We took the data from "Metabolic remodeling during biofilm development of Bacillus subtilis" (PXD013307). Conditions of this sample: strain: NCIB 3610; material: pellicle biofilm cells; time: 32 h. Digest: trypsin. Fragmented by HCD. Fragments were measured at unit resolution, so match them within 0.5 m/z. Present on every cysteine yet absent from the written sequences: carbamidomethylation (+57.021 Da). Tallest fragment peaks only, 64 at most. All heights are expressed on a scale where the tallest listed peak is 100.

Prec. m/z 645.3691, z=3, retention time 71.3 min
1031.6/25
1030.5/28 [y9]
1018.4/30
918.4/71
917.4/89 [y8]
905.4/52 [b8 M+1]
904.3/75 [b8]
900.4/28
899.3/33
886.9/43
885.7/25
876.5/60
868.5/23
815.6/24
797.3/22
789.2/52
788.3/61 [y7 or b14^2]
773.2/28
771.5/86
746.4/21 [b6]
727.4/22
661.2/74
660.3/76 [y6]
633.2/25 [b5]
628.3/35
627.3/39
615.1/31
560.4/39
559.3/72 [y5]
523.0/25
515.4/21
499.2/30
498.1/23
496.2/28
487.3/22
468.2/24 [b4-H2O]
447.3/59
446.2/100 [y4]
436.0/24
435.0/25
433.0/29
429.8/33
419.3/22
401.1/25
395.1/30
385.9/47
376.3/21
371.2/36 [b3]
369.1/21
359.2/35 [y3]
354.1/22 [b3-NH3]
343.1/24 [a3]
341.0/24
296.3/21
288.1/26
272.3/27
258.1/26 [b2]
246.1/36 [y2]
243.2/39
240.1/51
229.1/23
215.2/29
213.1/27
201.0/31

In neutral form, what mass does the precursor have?
By the relation M = (m/z − 1.00728) × 3, M is 1933.085 Da.

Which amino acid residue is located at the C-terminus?
Lysine (K).

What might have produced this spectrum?
EKLDFLSALEQTISLVK, secure

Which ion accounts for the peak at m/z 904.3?
The signal at m/z 904.3 is annotated b8: the first 8 residues (EKLDFLSA), charge 1+.

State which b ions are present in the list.
b2, b3, b5, b6 and b8.

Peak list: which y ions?
y2, y3, y4, y5, y6, y8 and y9.

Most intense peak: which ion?
The m/z 446.2 peak is y4, meaning the last 4 residues (SLVK), charge 1+.